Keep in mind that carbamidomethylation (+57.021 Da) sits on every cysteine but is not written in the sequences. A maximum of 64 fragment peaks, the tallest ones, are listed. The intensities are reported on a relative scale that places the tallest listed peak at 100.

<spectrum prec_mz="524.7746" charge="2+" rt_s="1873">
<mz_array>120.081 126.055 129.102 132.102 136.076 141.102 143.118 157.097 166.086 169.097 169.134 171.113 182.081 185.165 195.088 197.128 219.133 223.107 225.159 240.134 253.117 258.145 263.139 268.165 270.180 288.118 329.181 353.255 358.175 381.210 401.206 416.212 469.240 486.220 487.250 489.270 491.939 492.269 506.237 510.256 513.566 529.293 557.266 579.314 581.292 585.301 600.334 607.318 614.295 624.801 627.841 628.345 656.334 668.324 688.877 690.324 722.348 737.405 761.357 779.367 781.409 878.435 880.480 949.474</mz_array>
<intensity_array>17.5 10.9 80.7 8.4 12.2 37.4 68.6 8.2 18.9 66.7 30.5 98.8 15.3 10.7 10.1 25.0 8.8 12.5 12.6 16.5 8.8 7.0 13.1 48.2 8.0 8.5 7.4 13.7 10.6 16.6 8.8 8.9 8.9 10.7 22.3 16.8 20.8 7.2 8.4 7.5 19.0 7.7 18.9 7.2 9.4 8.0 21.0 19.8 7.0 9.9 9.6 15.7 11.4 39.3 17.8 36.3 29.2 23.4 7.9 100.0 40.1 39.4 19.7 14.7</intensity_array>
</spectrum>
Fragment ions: [(166.086, "y1 +F"), (223.107, "y2 +G"), (607.318, "y7"), (722.348, "y8 +N[+0.9840]"), (779.367, "y9 +G"), (878.435, "y10 +V"), (949.474, "y11 +A"), (171.113, "b2 +VA"), (270.180, "b3 +V"), (143.118, "a2"), (120.081, "immonium F")]
Best candidate: VAVGN[+0.9840]GKGAAGF
Estimated probability: 99%
Alternative assignments: none
Modifications: deamidation on N5
Theoretical neutral mass: 1047.5349 Da
Precursor error: -0.2 ppm
Share of listed intensity explained: 31%
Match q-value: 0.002
Protein's organism: Homo sapiens
Order not shown by the fragments: G6-A10

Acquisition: The biological source of the sample is Homo sapiens. Sample details: strain: HEK 293T; extract: chymotrypsin digest. The sample was digested using chymotrypsin. Spectra were acquired by HCD fragmentation; the instrument was Q Exactive.